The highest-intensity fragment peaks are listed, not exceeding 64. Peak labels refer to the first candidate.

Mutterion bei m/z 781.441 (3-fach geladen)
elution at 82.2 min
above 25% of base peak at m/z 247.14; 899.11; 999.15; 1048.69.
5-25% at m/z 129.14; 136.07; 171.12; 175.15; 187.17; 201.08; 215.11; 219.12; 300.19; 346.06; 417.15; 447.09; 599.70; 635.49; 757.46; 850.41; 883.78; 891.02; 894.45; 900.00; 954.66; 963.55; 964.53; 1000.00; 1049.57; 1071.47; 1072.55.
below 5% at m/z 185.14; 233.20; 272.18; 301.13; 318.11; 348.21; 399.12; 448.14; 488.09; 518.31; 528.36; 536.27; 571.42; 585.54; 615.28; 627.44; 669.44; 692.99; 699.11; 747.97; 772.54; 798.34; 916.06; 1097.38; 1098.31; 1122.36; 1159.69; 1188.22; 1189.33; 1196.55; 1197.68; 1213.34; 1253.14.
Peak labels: y1 175.15, a2 219.12, b2 247.14, b3 346.06, b4 417.15, y16^3 599.70, y11^2 or b12-18^2 635.49, y12^2 692.99, y13^2 757.46, y15^2 850.41, y16^2 899.11, y17^2 963.55, y18^2 999.15, y19^2 1048.69, y20^2 1122.36
Match: VFVAEPSVEDTIAILRGLKER (very strong)
Modified residues: none; Elemental formula: C105H176N28O32; Bonds covered: 9 of 20; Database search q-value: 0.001

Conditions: The enzyme used for digestion was trypsin. Fragmentation was carried out by HCD, with Orbitrap Fusion as the instrument. MS2 resolution: low (0.5 m/z tolerance).